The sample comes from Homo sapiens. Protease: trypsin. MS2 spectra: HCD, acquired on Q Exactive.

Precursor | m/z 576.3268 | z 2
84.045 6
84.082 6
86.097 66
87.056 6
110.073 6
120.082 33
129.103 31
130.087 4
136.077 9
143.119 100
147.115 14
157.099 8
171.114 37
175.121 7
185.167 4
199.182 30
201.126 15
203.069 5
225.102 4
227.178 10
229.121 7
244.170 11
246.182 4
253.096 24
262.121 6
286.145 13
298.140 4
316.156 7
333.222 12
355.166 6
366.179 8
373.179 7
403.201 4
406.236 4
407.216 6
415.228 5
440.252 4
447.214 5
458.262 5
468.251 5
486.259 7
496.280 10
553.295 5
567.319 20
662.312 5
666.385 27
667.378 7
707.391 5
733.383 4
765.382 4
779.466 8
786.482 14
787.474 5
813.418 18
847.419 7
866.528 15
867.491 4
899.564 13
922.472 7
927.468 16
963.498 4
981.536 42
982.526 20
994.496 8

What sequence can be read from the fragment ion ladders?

The precursor has m/z 576.3268 and charge 2+, which gives a neutral mass of 1150.639 Da.

y fragments, read from the C-terminus, starting with one water and one proton (19.018):
y1 147.115: +128.097 = K
y2 246.182: +99.067 = V
y3 333.222: +87.040 = S
y4 496.280: +163.058 = Y
y5 567.319: +71.039 = A
y6 666.385: +99.066 = V
y7 779.466: +113.081 = L/I
y9 981.536: +202.070 = possibly A + M, or D + S (order not shown)
End of the y ladder to MH+: 170.11 = possibly A + V, or G + L/I (order not shown)

b fragments, read from the N-terminus, starting with one proton (1.007):
b2 171.114: +170.107 = possibly A + V, or G + L/I (order not shown)
b3 286.145: +115.031 = D
b4 373.179: +87.034 = S
b5 486.259: +113.080 = L/I

Putting the steps together: <170.107>DSLVAYSVK. This is not a full sequence. Each L may be isoleucine.

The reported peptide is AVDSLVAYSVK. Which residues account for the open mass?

170.107: AV, 170.106 by calculation
The peptide's calculated mass is 1150.623 Da.

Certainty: 99%
Peak labels: immonium K-NH3 (84.082); immonium L/I (86.097); y1-H2O (129.103); y1-NH3 (130.087); immonium Y (136.077); a2 (143.119); y1 (147.115); b2 (171.114); internal SL (201.126); internal DS (203.069); y2 (246.182); b3 (286.145); y3 (333.222); b4-H2O (355.166); b4 (373.179); a5 (458.262); b5-H2O (468.251); b5 (486.259); y4 (496.280); y5 (567.319); y6 (666.385); y7 (779.466); y9 (981.536)